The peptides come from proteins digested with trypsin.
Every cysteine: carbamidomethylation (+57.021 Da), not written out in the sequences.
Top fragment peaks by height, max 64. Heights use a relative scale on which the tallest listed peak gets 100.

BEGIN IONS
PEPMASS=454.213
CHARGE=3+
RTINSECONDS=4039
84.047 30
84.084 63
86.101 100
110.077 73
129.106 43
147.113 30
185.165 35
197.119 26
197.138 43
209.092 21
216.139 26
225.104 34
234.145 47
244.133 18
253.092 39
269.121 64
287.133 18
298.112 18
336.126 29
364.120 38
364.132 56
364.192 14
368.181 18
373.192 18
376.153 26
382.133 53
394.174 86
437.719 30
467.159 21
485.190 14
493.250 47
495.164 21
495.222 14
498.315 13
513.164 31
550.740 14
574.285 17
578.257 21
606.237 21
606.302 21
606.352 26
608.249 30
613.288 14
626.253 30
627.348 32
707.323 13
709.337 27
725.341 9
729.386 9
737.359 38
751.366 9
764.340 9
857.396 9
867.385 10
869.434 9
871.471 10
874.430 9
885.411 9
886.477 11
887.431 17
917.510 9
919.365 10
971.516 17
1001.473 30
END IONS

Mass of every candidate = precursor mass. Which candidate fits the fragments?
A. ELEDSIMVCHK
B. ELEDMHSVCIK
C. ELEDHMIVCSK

Answer: C

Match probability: 0.99
Fragment matches: 147.113 is y1, 234.145 is y2, 394.174 is y3, 437.719 is y7(2+), 493.250 is y4, 495.222 is y8(2+), 550.740 is y9-H2O(2+), 737.359 is y6, 857.396 is y7-NH3, 874.430 is y7